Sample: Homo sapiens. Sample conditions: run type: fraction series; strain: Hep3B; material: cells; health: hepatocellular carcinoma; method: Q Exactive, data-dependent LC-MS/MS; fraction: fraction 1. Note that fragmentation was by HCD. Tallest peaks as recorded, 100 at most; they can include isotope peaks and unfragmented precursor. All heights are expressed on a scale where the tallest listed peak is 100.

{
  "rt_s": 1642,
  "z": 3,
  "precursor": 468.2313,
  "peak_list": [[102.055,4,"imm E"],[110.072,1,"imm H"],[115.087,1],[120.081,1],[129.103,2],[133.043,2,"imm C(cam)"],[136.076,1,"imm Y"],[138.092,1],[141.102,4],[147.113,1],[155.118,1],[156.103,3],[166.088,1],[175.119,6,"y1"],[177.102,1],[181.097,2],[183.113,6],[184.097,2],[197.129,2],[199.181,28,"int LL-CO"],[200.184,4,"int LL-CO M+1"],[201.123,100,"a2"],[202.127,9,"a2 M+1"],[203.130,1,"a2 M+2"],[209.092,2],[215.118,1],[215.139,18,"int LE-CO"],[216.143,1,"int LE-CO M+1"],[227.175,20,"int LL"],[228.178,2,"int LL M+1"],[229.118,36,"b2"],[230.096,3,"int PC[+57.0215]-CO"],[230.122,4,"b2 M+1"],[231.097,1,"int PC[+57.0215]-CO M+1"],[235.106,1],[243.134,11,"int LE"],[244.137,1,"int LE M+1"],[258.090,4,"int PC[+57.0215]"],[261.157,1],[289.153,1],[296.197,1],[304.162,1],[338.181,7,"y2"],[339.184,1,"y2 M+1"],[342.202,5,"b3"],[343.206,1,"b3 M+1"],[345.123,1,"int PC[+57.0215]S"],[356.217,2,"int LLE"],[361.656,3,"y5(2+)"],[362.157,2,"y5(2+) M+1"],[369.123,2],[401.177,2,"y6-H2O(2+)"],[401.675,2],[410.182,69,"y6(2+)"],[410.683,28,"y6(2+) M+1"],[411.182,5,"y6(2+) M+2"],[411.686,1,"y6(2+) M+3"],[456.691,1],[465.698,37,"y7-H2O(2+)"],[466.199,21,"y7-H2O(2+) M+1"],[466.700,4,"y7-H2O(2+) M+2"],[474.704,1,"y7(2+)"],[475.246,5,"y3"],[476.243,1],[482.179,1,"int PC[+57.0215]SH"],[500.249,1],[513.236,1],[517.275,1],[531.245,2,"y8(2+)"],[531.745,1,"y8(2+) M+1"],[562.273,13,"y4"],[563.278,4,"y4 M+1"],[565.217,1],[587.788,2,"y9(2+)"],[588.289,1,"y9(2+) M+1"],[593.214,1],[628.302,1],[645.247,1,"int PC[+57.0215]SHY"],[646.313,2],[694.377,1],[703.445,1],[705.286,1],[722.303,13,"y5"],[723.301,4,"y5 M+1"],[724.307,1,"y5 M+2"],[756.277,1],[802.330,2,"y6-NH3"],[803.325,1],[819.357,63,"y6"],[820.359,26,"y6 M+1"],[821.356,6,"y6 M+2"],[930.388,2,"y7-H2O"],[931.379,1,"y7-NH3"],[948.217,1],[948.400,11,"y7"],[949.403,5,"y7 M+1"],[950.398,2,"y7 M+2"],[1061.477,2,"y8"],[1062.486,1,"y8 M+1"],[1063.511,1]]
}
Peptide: DLLLEPC[+57.0215]SHYR
Estimated confidence: 99%
PTMs: carbamidomethylation on C7; Formula: C61H95N17O19S; Mass error: +0.7 ppm; Share of listed intensity explained: 92%; Bonds covered: 9 of 10; Species: Homo sapiens; Neutral mass: 1401.672 Da; Residues whose order the peaks leave open: D1-L2